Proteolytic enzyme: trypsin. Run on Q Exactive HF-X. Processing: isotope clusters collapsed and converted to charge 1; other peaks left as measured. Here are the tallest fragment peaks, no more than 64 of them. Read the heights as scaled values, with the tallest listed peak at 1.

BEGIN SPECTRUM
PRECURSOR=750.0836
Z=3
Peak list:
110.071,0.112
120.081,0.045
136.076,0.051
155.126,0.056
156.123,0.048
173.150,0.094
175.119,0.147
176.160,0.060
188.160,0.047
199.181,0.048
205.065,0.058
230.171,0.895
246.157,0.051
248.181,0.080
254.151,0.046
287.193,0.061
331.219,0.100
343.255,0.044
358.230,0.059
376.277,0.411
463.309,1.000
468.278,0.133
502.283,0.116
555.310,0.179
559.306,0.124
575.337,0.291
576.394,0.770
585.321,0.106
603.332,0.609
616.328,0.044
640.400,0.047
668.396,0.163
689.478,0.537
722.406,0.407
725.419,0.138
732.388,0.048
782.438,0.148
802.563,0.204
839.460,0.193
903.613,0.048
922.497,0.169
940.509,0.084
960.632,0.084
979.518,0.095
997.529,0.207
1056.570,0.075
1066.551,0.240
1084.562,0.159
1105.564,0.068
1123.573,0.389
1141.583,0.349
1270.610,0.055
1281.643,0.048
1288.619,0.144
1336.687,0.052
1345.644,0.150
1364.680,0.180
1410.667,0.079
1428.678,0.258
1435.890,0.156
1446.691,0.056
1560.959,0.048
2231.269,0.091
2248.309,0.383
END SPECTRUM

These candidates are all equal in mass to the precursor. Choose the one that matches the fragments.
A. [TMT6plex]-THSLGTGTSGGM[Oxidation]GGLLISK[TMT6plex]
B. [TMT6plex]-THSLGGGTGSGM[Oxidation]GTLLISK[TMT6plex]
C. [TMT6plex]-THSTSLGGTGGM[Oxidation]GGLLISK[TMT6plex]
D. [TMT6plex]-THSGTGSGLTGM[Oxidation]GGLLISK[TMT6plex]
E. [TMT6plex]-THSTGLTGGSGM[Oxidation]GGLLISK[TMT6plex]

Which one? B, [TMT6plex]-THSLGGGTGSGM[Oxidation]GTLLISK[TMT6plex]. How many b and y ions does each candidate match? 11 for A, 21 for B, 9 for C, 9 for D and 9 for E.

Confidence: very strong
Annotated peaks:
376.277 → y1
463.309 → y2
576.394 → y3
689.478 → y4
802.563 → y5
903.613 → y6
960.632 → y7
331.219 → b1
468.278 → b2
555.310 → b3
668.396 → b4
725.419 → b5
782.438 → b6
839.460 → b7
940.509 → b8
997.529 → b9
1084.562 → b10
1141.583 → b11
1288.619 → b12
1345.644 → b13
1446.691 → b14
922.497 → b8-H2O
979.518 → b9-H2O
1066.551 → b10-H2O
1123.573 → b11-H2O
1270.610 → b12-H2O
1281.643 → b13-CH4SO
1428.678 → b14-H2O
640.400 → a4
1056.570 → a10
205.065 → int GM[Oxidation]
110.071 → imm H
230.171 → cleaved tag